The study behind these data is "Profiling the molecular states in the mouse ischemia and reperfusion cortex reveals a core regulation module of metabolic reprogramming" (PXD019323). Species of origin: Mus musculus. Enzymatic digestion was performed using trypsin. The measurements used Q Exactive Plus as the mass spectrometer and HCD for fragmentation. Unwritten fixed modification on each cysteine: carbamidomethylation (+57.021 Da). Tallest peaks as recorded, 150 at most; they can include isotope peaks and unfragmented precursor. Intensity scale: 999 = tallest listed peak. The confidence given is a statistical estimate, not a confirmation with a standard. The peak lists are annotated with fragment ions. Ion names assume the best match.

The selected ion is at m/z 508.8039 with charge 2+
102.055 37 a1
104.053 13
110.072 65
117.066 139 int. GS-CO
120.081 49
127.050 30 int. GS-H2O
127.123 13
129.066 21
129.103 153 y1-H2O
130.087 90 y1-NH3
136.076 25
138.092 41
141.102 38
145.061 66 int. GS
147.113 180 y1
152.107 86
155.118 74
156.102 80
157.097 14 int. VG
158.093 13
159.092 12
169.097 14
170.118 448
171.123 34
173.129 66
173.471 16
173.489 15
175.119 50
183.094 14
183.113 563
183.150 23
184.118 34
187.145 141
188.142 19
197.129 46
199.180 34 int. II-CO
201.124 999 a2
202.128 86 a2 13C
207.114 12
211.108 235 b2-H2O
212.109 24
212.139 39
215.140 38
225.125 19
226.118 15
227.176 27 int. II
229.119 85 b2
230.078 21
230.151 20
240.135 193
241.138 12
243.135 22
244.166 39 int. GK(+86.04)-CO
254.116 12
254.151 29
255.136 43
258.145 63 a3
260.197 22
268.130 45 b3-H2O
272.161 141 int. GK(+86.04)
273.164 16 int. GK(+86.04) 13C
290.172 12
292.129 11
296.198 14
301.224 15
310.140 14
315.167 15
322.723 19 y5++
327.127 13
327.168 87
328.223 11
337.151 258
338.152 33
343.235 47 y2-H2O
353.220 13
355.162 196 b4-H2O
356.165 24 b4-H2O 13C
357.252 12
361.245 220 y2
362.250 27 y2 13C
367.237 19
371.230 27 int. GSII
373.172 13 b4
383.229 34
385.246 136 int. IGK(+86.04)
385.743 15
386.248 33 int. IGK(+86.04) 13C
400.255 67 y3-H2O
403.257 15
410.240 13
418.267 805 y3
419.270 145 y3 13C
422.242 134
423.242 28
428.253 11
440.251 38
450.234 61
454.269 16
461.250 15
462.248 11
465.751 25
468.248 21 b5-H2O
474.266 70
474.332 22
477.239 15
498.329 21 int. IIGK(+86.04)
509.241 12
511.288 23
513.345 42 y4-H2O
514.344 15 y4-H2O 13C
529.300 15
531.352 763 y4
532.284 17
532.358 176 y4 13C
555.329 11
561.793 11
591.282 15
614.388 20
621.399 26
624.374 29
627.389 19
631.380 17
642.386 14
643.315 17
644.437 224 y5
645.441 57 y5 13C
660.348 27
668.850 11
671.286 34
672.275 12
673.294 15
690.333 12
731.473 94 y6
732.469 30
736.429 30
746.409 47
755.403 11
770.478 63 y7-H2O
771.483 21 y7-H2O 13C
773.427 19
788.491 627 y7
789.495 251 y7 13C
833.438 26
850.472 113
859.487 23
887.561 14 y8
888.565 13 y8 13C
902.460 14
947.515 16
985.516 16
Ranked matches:
1. EVGSIIGK(+86.04)K	0.90
Chemical formula: C45H81N11O15
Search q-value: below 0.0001
Residues whose order the peaks leave open: none